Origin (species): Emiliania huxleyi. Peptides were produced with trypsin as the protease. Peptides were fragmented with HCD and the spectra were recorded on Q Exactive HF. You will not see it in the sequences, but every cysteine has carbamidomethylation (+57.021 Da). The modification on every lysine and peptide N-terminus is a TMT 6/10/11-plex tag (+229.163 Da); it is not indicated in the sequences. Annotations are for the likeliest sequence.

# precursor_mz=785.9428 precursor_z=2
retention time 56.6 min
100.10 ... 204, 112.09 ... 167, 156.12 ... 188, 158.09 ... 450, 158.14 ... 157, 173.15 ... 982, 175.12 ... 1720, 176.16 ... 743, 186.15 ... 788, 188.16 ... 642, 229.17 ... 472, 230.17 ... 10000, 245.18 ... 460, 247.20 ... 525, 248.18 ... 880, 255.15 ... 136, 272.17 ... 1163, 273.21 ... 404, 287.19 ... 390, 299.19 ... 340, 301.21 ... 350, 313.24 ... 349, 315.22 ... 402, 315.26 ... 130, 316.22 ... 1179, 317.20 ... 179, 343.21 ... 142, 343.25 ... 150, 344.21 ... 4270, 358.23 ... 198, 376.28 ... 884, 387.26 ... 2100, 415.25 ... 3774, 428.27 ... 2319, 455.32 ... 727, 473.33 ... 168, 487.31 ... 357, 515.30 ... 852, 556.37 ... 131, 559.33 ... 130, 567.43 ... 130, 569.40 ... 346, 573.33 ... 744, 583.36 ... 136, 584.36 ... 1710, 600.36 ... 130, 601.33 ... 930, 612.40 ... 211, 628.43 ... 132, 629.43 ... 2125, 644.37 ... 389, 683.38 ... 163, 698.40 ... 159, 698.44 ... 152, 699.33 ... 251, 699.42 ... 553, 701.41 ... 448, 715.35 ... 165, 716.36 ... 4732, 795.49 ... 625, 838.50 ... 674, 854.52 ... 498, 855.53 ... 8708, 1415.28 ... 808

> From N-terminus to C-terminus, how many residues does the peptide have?
Number of residues: 9.

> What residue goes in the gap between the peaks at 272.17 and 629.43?
Spacing 357.26 -> lysine (K) with a TMT 6/10/11-plex tag, residue mass 357.26.

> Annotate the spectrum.
y1	175.12
y2	272.17
y3	629.43
y5	855.53
y5^2+	428.27
b1	344.21
b2	415.25
b3	601.33
b4	716.36
y1-17	158.09
y2-17	255.15
y3-17	612.40
y5-17	838.50
b4-17	699.33
a1	316.22
a2	387.26
a3	573.33
int. KP	455.32
int. EK	487.31
int. PEK	584.36
imm(R-17)	112.09
whole tag	230.17

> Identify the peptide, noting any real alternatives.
{"NAWDPEKPR": "very strong, 99%"}

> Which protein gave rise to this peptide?
Uncharacterized protein (EMIHUDRAFT_470138, R1CA24), residues 48 to 56 (shared; other genes: 1).

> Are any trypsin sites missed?
Zero missed sites.

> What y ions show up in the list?
y1, y2, y3 and y5.

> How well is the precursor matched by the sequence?
Theoretical m/z = 785.9407, thus error = +2.6 ppm.